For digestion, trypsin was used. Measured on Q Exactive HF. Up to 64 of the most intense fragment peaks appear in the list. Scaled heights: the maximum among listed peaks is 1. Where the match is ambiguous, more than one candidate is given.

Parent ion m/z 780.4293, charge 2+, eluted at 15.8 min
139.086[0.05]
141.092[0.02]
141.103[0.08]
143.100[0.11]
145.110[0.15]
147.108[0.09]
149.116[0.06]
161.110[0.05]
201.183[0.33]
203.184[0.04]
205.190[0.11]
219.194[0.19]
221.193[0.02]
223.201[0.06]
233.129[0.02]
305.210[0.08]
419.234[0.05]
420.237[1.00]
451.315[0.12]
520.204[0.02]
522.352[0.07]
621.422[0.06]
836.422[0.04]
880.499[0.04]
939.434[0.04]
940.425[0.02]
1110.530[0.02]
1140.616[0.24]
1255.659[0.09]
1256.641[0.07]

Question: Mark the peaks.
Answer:
451.315 → y(1)
522.352 → y(2)
621.422 → y(3)
880.499 → y(6)
1140.616 → y(8)
420.237 → b(1)
939.434 → b(6)
520.204 → PYSGD internal
305.210 → whole tag

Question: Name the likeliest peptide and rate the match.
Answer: (+304.21)-DPYSGDVAK(+304.21), 0.99

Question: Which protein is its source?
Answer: Dihydropyrimidinase like 5b (A0A3Q1EZZ6), residues 490 to 498.